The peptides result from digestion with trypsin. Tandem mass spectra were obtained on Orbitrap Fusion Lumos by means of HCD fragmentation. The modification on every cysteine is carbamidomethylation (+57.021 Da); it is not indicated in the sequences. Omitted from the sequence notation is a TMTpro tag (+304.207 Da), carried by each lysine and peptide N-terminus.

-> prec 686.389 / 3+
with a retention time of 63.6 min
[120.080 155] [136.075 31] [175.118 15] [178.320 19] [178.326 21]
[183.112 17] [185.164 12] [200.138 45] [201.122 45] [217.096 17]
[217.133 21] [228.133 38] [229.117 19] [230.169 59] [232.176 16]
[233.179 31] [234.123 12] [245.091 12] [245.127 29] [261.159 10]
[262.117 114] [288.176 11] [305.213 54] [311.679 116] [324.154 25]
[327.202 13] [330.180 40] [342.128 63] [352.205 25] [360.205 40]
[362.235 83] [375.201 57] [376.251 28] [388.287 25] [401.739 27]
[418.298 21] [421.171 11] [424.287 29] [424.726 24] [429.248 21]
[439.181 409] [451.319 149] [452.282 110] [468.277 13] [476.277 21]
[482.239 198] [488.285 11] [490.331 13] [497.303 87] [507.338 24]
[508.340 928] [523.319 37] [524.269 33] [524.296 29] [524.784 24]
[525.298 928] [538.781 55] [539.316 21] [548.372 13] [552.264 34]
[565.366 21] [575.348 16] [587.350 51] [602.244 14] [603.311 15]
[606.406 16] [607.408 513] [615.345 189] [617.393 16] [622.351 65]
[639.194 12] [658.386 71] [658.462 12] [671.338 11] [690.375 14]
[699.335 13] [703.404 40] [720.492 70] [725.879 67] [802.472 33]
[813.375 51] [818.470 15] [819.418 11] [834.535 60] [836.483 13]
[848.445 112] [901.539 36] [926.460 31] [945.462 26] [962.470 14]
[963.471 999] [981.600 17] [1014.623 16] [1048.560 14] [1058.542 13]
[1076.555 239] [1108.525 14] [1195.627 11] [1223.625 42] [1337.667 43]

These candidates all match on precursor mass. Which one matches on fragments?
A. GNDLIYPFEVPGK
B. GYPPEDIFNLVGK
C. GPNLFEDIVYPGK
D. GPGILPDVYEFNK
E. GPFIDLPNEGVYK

B, namely GYPPEDIFNLVGK. The b and y ions that match come to 5 for A, 14 for B, 3 for C, 3 for D and 2 for E.

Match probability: 0.99
Annotation: {"120.080": "imm. F", "136.075": "imm. Y", "200.138": "NL-CO internal", "201.122": "DI-CO internal", "228.133": "NL internal", "229.117": "DI internal", "234.123": "FN-CO internal", "261.159": "IF internal", "262.117": "FN internal", "305.213": "cleaved tag", "324.154": "PPE internal", "327.202": "NLV internal", "342.128": "PED internal", "362.235": "b1+", "375.201": "IFN internal", "439.181": "PPED internal", "451.319": "y1+", "488.285": "IFNL internal", "490.331": "y2-H2O+", "497.303": "a2+", "508.340": "y2+", "525.298": "b2+", "552.264": "PPEDI internal", "607.408": "y3+", "622.351": "b3+", "699.335": "PPEDIF internal", "720.492": "y4+", "834.535": "y5+", "848.445": "b5+", "945.462": "b6-H2O+", "963.471": "b6+", "981.600": "y6+", "1048.560": "a7+", "1058.542": "b7-H2O+", "1076.555": "b7+", "1195.627": "a8+", "1223.625": "b8+", "1337.667": "b9+"}